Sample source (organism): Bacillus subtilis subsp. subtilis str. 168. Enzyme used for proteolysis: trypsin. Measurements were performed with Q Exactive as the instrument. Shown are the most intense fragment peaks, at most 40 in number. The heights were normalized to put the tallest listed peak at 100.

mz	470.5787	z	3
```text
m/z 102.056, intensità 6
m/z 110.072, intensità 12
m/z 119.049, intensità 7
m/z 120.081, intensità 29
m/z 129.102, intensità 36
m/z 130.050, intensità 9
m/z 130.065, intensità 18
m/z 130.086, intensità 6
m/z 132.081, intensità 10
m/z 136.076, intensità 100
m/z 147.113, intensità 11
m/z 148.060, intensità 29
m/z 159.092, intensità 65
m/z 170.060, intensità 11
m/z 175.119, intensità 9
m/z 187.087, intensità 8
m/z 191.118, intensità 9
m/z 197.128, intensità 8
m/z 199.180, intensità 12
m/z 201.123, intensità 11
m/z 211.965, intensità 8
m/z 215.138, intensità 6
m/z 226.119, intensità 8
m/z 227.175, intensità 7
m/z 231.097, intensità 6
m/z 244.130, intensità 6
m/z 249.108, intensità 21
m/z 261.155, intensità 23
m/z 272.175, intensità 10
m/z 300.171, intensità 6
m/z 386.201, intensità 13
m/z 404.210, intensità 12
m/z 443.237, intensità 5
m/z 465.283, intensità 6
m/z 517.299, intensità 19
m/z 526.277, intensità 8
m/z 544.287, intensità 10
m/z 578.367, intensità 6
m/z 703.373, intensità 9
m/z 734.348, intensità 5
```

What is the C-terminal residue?
K, lysine.

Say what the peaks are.
y1 (147.113); y2 (261.155); y3 (404.210); y4 (517.299); y5 (703.373); b3 (443.237); b4 (544.287); y1-H2O (129.102); y1-NH3 (130.086); y2-NH3 (244.130); y3-H2O (386.201); b4-H2O (526.277); internal WL-CO (272.175); internal WL (300.171); imm. Y (136.076); imm. W (159.092)

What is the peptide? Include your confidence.
#1 KWQTYWLE(+14.02)NK (confidence 90%)

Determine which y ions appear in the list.
y1, y2, y3, y4 and y5.